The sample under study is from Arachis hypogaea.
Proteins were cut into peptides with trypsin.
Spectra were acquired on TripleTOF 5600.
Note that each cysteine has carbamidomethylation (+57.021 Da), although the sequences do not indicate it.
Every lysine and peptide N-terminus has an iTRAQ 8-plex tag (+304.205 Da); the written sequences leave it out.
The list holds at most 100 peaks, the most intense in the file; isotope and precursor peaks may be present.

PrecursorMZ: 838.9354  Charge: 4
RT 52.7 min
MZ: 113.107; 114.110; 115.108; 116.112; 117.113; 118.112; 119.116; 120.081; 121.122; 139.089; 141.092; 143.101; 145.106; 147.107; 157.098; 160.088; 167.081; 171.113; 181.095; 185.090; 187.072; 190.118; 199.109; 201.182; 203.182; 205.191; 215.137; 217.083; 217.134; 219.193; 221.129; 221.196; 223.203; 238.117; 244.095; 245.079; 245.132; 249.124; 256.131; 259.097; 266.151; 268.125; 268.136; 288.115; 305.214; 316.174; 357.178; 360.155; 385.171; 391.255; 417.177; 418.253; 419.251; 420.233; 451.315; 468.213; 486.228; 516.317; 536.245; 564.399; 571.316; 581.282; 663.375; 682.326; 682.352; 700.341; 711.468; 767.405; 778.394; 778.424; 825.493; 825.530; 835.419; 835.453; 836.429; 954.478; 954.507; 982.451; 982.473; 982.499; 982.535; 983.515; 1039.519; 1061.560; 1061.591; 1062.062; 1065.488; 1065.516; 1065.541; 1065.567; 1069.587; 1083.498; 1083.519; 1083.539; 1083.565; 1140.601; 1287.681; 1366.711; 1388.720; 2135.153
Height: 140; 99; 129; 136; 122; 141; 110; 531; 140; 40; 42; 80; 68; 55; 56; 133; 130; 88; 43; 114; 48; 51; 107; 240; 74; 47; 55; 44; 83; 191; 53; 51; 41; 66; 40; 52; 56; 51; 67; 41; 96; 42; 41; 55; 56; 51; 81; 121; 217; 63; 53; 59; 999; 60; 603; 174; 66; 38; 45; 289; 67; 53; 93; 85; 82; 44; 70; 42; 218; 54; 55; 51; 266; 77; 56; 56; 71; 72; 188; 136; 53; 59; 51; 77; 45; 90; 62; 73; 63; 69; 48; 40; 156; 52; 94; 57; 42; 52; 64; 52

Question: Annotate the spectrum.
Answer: 113.107 (reporter), 114.110 (reporter), 115.108 (reporter), 116.112 (reporter), 117.113 (reporter), 118.112 (reporter), 119.116 (reporter), 121.122 (reporter), 288.115 (int(TGE)), 305.214 (whole tag), 360.155 (int(PFD)), 385.171 (int(PTGE)), 391.255 (a1), 417.177 (int(PFDG)), 419.251 (b1), 451.315 (y1), 516.317 (b2), 564.399 (y2), 663.375 (b3), 711.468 (y3), 778.394 (b4), 825.530 (y4), 835.419 (b5), 836.429 (b5 M+1), 982.499 (b6), 1065.541 (b7-18), 1069.587 (y6), 1083.539 (b7), 1140.601 (y7), 1287.681 (y8), 1366.711 (b10), 1388.720 (y9)

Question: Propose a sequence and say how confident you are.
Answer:
#1 NPFDGFTPSVPTGETLTFADENFIK: 0.99

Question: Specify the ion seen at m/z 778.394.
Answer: Peak m/z 778.394 -> b4: the first 4 residues (NPFD), charge 1+.

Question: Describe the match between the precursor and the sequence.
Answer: By calculation the m/z is 838.9354, which means an error of 0.0 ppm.

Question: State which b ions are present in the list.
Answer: b1, b2, b3, b4, b5, b6, b7 and b10.

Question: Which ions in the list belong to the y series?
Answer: y1, y2, y3, y4, y6, y7, y8 and y9.